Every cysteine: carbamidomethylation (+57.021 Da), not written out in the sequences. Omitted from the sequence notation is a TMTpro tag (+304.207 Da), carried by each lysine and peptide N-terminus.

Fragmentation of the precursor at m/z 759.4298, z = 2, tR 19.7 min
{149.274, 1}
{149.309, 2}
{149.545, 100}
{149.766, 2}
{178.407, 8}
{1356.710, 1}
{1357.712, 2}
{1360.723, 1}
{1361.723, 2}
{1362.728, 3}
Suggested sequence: FGAAVLGNHTAR - toss-up
Measured neutral mass: 1516.845 Da
Annotation: none

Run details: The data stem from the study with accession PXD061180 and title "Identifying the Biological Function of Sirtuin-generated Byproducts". Source organism: Homo sapiens. Recorded for this sample: strain: HCT116; material: cell lysate; extract: soluble fraction after 48-58 °C heat gradient; multiplexed treatments: water control, O-acetyl-ADP-ribose, ADP-ribose, nicotinamide, NAD, AMP (1 mM each). The protein sample was treated with trypsin for digestion. Instrument = Orbitrap Fusion Lumos; fragmentation = HCD.